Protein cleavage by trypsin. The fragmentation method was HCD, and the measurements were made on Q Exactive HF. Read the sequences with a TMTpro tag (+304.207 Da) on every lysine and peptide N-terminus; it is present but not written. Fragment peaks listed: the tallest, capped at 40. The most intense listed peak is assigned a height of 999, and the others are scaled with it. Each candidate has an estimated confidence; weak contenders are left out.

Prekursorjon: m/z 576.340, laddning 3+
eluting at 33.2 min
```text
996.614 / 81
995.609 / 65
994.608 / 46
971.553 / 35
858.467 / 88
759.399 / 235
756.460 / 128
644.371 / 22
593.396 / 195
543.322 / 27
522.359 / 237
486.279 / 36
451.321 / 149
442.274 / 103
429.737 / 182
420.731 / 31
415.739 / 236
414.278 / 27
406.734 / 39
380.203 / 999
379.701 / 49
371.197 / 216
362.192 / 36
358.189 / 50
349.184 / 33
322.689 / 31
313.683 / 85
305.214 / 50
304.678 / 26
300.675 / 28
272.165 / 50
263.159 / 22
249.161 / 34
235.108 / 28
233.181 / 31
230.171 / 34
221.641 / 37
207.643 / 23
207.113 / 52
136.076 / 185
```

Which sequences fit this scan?
1. HTTDVIYAAK 0.99

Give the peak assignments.
y1 at 451.321; y2 at 522.359; y3 at 593.396; y4 at 756.460; b1 at 442.274; b1++ at 221.641; b2 at 543.322; b2++ at 272.165; b3 at 644.371; b3++ at 322.689; b4 at 759.399; b4++ at 380.203; b5 at 858.467; b5++ at 429.737; b6 at 971.553; b6++ at 486.279; b2-H2O++ at 263.159; b3-H2O++ at 313.683; b4-H2O++ at 371.197; b5-H2O++ at 420.731; a1 at 414.278; YA-CO internal at 207.113; YA internal at 235.108; immonium Y at 136.076; cleaved tag at 305.214